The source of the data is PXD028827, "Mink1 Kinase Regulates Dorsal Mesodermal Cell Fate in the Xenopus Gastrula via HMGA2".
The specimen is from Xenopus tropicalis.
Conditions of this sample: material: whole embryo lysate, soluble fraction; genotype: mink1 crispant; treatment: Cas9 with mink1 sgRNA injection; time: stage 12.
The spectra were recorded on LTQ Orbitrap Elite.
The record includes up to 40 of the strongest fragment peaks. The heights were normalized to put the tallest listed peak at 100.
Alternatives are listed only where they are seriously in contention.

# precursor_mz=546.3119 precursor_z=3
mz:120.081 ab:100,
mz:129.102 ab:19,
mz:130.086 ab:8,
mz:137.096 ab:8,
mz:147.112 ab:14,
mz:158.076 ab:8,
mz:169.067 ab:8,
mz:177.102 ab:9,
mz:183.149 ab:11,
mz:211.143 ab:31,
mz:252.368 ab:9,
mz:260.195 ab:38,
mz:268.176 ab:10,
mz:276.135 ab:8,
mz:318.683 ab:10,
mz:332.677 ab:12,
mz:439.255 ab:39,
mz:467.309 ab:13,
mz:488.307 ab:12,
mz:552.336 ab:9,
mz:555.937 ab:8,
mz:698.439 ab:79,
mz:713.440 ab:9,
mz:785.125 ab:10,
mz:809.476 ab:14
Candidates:
* KRS[+79.9663]LVFQPLVELK: 0.99
Molecular formula: C73H126N19O21P
Precursor error: +1.6 ppm
Matched intensity: 86%
Backbone bonds with an ion: 5 of 12
Neutral mass: 1635.914 Da
Peak labels: 147.112 is y1, 260.195 is y2, 488.307 is y4, 698.439 is y6, 332.677 is b5^2, 129.102 is y1-H2O, 130.086 is y1-NH3, 809.476 is y7-NH3, 268.176 is b2-NH3, 467.309 is b4-H3PO4, 713.440 is b6-H3PO4, 183.149 is PL-CO internal, 211.143 is PL internal, 276.135 is FQ internal, 439.255 is PLVE internal, 552.336 is PLVEL internal, 120.081 is imm(F)